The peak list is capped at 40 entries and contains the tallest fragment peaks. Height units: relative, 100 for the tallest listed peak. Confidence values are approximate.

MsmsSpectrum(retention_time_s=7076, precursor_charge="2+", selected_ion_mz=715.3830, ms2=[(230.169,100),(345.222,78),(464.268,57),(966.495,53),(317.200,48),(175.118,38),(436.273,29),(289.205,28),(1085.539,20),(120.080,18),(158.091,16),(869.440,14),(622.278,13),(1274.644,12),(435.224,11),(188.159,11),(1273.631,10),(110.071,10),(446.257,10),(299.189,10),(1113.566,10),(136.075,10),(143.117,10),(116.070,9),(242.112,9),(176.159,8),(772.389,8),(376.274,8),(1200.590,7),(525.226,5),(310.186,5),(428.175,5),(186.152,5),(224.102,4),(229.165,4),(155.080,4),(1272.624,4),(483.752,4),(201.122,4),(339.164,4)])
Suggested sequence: (tmt)-SFPPPGSADGLR
How sure: secure, 99%
Modifications: a TMT 6/10/11-plex tag on the N-terminus | Formula: C61[13C]4H101N16[15N]O19 | Mass error: -3.5 ppm | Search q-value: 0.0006 | Order not fixed by the main ion series: P5-D9, G10-L11
Annotated peaks: 175.12 y1 | 345.22 y3 | 772.39 y8 | 869.44 y9 | 435.22 y9²⁺ | 966.50 y10 | 483.75 y10²⁺ | 1113.57 y11 | 317.20 b1 | 464.27 b2 | 1085.54 b9 | 158.09 y1-NH3 | 446.26 b2-H2O | 289.21 a1 | 436.27 a2 | 155.08 int. PG | 224.10 int. PGS-H2O | 242.11 int. PGS | 339.16 int. PPGS | 428.18 int. PGSAD | 525.23 int. PPGSAD | 120.08 Imm-F | 230.17 tag ion

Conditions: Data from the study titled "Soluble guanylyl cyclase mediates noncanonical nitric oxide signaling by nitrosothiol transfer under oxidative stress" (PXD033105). Species in the dataset: Mus musculus and Rattus norvegicus. Proteins were subjected to digestion with trypsin. For these measurements the instrument was Q Exactive HF.